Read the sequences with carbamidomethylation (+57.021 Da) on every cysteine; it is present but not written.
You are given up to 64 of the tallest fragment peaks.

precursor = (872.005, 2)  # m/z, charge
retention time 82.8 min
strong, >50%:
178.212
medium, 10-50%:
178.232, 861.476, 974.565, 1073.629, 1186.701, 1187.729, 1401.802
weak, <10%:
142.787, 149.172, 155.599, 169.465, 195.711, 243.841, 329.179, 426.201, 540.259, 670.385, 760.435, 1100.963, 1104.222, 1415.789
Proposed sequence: IDISQLVITK[+114.0429]ELTR
Estimated probability: 90%
Modifications: a diglycine remnant of ubiquitin on K10
Explained intensity: 44%
Cleavages seen: 6 of 13
Protein match: DNA polymerase delta catalytic subunit (POLD1, P28340)
Residues: 876-889
Taxon: Homo sapiens
Precursor neutral mass: 1741.995 Da
Stretches of unproven order: I1-I3, S4-Q5, K10-R14
Fragment assignments: 760.435 is y5; 861.476 is y6 +T; 974.565 is y7 +I; 1073.629 is y8 +V; 1186.701 is y9 +L; 1401.802 is y11 +SQ; 670.385 is b6; 540.259 is b5-NH3; 329.179 is int. ISQ

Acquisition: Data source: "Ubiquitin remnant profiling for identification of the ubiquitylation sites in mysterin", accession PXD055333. Sampled organism(s): Homo sapiens. Sample details: strain: HEK293T; material: cells; extract: K-ε-GG ubiquitin remnant peptide enrichment. Proteins were proteolysed with trypsin. Fragmentation by HCD; spectra measured on Orbitrap Fusion Lumos.